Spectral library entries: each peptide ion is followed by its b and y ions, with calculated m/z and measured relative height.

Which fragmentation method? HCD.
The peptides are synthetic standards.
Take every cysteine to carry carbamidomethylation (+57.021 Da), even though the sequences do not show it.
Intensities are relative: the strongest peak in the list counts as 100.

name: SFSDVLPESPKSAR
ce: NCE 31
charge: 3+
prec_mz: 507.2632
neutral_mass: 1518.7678
mass_to_charge: [175.119, 235.108, 279.672, 322.140, 323.188, 333.188, 387.709, 436.235, 437.167, 461.283, 492.777, 536.235, 542.311, 558.336, 599.825, 643.341, 645.368, 774.410, 871.463, 875.415, 984.547]
RelativeIntensity: [6, 26, 2, 3, 7, 3, 1, 100, 3, 1, 34, 1, 8, 10, 8, 30, 12, 6, 73, 1, 4]
ion: ["y1", "b2", "y5 2+", "b3", "y6 2+", "y3", "y7 2+", "y8 2+", "b4", "y4", "y9 2+", "b5", "y10 2+", "y5", "y11 2+", "y12 2+", "y6", "y7", "y8", "b8", "y9"]

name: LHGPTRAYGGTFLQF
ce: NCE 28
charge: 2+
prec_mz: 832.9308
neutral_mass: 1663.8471
mass_to_charge: [166.086, 251.150, 294.145, 308.172, 407.229, 556.286, 629.820, 662.373, 686.362, 750.391, 776.389, 896.474, 953.495, 1010.517, 1111.564, 1258.633, 1357.690, 1371.717, 1414.711]
RelativeIntensity: [7, 100, 41, 19, 11, 34, 79, 3, 79, 97, 25, 15, 5, 4, 19, 31, 9, 56, 48]
ion: ["y1", "b2", "y2", "b3", "y3", "b11 2+", "b12 2+", "b6", "b13 2+", "b14 2+", "y14 2+", "b8", "b9", "b10", "b11", "b12", "y12", "b13", "y13"]

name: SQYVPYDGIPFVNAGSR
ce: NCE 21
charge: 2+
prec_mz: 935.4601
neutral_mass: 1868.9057
mass_to_charge: [216.098, 379.161, 390.210, 478.230, 504.252, 575.282, 696.849, 746.383, 827.915, 847.442, 910.394, 960.526, 1017.548, 1023.478, 1132.575, 1295.638, 1366.668, 1392.691, 1491.759]
RelativeIntensity: [16, 53, 2, 37, 4, 1, 25, 12, 4, 39, 1, 2, 8, 14, 3, 1, 2, 100, 3]
ion: ["b2", "b3", "y4", "b4", "y5", "b5", "y13 2+", "y14 2+", "y15 2+", "y8", "b8", "y9", "y10", "b9", "y11", "y12", "b12", "y13", "y14"]

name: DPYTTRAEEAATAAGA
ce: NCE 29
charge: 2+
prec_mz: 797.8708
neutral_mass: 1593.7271
mass_to_charge: [147.076, 213.087, 218.114, 289.151, 376.150, 390.198, 461.235, 467.717, 477.198, 532.238, 567.757, 603.275, 653.799, 689.318, 734.347, 805.384, 934.427, 1063.469, 1118.544, 1134.506, 1205.543, 1219.591, 1306.591, 1377.628]
RelativeIntensity: [21, 10, 30, 13, 9, 7, 7, 4, 7, 36, 100, 59, 50, 11, 12, 8, 17, 26, 5, 23, 38, 6, 13, 8]
ion: ["y2", "b2", "y3", "y4", "b3", "y5", "y6", "b8 2+", "b4", "b9 2+", "b10 2+", "b11 2+", "b12 2+", "b13 2+", "b6", "b7", "b8", "b9", "y12", "b10", "b11", "y13", "b12", "b13"]

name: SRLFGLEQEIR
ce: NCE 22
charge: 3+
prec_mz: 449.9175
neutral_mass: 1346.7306
mass_to_charge: [175.119, 209.126, 244.140, 252.650, 273.156, 281.161, 288.203, 357.224, 394.219, 402.224, 417.246, 422.730, 466.253, 496.264, 504.293, 530.775, 545.304, 552.806, 561.314, 674.398, 787.431, 803.441, 844.452, 931.500, 1060.542]
RelativeIntensity: [19, 1, 3, 1, 13, 4, 24, 4, 4, 16, 43, 1, 4, 1, 13, 4, 100, 1, 83, 78, 1, 20, 2, 2, 1]
ion: ["y1", "y3 2+", "b2", "b4 2+", "y4 2+", "b5 2+", "y2", "b3", "y6 2+", "b7 2+", "y3", "y7 2+", "b8 2+", "y8 2+", "b4", "b9 2+", "y4", "y9 2+", "b5", "b6", "y6", "b7", "y7", "b8", "b9"]

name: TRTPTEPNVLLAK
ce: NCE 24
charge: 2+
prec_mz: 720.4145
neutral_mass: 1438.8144
mass_to_charge: [147.113, 218.150, 331.234, 444.318, 498.759, 555.301, 611.843, 647.362, 686.347, 754.482, 897.442, 996.511, 1081.625, 1109.595, 1222.679, 1293.716]
RelativeIntensity: [85, 84, 47, 15, 63, 95, 73, 43, 49, 48, 13, 40, 11, 56, 100, 67]
ion: ["y1", "y2", "y3", "y4", "b9 2+", "b10 2+", "b11 2+", "b12 2+", "b6", "y7", "b8", "b9", "y10", "b10", "b11", "b12"]

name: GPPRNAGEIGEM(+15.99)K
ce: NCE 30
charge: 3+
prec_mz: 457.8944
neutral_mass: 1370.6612
mass_to_charge: [147.113, 155.081, 240.610, 261.643, 294.148, 297.152, 325.672, 390.193, 408.235, 423.191, 446.735, 480.212, 522.278, 560.774, 593.296, 609.301, 650.337, 657.827, 722.339, 779.379, 850.398, 964.440]
RelativeIntensity: [4, 19, 1, 1, 16, 6, 2, 7, 1, 2, 1, 37, 3, 3, 17, 100, 8, 1, 5, 32, 1, 1]
ion: ["y1", "b2", "y4 2+", "b5 2+", "y2", "y5 2+", "b7 2+", "b8 2+", "b4", "y3", "b9 2+", "y4", "b5", "y10 2+", "y5", "y11 2+", "b7", "y12 2+", "y6", "b8", "y8", "y9"]

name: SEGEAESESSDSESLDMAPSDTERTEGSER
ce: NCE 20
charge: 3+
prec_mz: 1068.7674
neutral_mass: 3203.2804
mass_to_charge: [175.119, 217.082, 274.103, 403.146, 417.707, 448.215, 474.183, 482.228, 532.752, 603.226, 633.781, 682.308, 690.258, 717.826, 783.347, 819.300, 840.860, 897.402, 906.332, 940.918, 993.364, 1005.439, 1048.955, 1064.497, 1106.469, 1108.391, 1149.985, 1193.501, 1258.022, 1301.538, 1324.466, 1366.060, 1401.578, 1466.099, 1494.610, 1524.582, 1639.609, 1770.649, 1841.687]
RelativeIntensity: [3, 24, 10, 28, 3, 4, 21, 2, 8, 30, 4, 100, 13, 44, 21, 16, 24, 6, 6, 16, 3, 8, 17, 4, 11, 6, 20, 42, 19, 45, 3, 20, 18, 2, 5, 2, 3, 3, 5]
ion: ["y1", "b2", "b3", "b4", "y7 2+", "y4", "b5", "y8 2+", "y9 2+", "b6", "y11 2+", "y12 2+", "b7", "y13 2+", "y14 2+", "b8", "y15 2+", "y16 2+", "b9", "y17 2+", "b10", "y18 2+", "y19 2+", "y9", "y20 2+", "b11", "y21 2+", "y22 2+", "y23 2+", "y24 2+", "b13", "y25 2+", "y26 2+", "y27 2+", "y28 2+", "b15", "b16", "b17", "b18"]

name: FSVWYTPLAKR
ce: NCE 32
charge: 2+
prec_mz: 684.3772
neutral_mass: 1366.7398
mass_to_charge: [175.119, 235.108, 292.698, 303.214, 334.176, 343.221, 374.251, 424.753, 487.335, 517.793, 520.255, 567.327, 584.388, 610.843, 683.319, 685.436, 848.499, 1034.578, 1065.540, 1133.647, 1220.679]
RelativeIntensity: [35, 26, 3, 3, 10, 3, 5, 2, 2, 20, 13, 10, 66, 6, 2, 69, 100, 70, 1, 7, 4]
ion: ["y1", "b2", "y5 2+", "y2", "b3", "y6 2+", "y3", "y7 2+", "y4", "y8 2+", "b4", "y9 2+", "y5", "y10 2+", "b5", "y6", "y7", "y8", "b9", "y9", "y10"]

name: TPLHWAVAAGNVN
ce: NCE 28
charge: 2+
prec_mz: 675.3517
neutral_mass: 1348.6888
mass_to_charge: [133.061, 199.108, 232.129, 312.192, 346.172, 403.194, 438.740, 449.251, 474.259, 502.769, 545.268, 559.791, 609.325, 635.330, 644.336, 706.367, 805.436, 876.473, 947.510, 1004.531, 1118.574, 1217.643]
RelativeIntensity: [36, 1, 40, 2, 4, 9, 14, 13, 26, 24, 16, 100, 78, 13, 4, 26, 53, 56, 42, 36, 80, 13]
ion: ["y1", "b2", "y2", "b3", "y3", "y4", "b8 2+", "b4", "b9 2+", "b10 2+", "y6", "b11 2+", "b12 2+", "b5", "y7", "b6", "b7", "b8", "b9", "b10", "b11", "b12"]

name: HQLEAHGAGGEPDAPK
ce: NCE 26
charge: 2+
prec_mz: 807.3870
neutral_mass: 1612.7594
mass_to_charge: [244.166, 266.125, 315.203, 508.251, 527.282, 579.289, 685.808, 716.347, 738.857, 898.427, 1035.485, 1087.492, 1106.522, 1299.571, 1348.649, 1370.608]
RelativeIntensity: [100, 66, 73, 25, 77, 21, 54, 26, 70, 64, 31, 56, 25, 50, 51, 74]
ion: ["y2", "b2", "y3", "b4", "y5", "b5", "b14 2+", "b6", "y15 2+", "y10", "y11", "b11", "y12", "b13", "y14", "b14"]